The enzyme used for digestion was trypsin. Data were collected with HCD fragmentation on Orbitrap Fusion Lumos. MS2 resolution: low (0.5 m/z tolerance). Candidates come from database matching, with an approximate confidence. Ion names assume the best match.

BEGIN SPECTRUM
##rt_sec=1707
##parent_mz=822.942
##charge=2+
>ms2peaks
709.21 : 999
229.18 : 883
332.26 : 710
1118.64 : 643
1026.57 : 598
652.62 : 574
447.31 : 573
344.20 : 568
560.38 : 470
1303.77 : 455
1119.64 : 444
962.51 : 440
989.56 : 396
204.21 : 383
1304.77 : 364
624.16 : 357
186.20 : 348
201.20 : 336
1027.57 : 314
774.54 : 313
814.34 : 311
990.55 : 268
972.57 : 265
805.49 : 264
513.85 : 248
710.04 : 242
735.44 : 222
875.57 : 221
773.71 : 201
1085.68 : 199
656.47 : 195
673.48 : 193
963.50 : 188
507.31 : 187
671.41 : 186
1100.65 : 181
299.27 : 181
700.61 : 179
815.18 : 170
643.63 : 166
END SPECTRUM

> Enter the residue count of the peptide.
16 amino acid residues.

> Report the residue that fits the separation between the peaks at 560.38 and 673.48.
Observed 113.10, residue mass 113.08, matched to leucine or isoleucine (L/I).

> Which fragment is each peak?
y2 = 204.21, y4 = 332.26, y5 = 447.31, y6 = 560.38, y7 = 673.48, y8 = 774.54, y9 = 875.57, y10 = 989.56, y11 = 1118.64, y12²⁺ = 624.16, y13 = 1303.77, y13²⁺ = 652.62, y14²⁺ = 709.21, y15²⁺ = 773.71, b2 = 229.18, b6 = 656.47, b9 = 972.57, b10 = 1085.68, y2-H2O = 186.20, y11-H2O = 1100.65, y13-H2O²⁺ = 643.63, a2 = 201.20, precursor-H2O²⁺ = 814.34, y10 13C = 990.55, y11 13C = 1119.64, y13 13C = 1304.77

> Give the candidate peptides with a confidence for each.
VEIGKENTTIIDGAGK
ID confidence: 0.99

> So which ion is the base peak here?
That's y14²⁺ at m/z 709.21, in other words the last 14 residues (IGKENTTIIDGAGK), charge 2+.

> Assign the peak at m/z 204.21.
Peak at m/z 204.21, assigned y2: the last 2 residues (GK), charge 1+.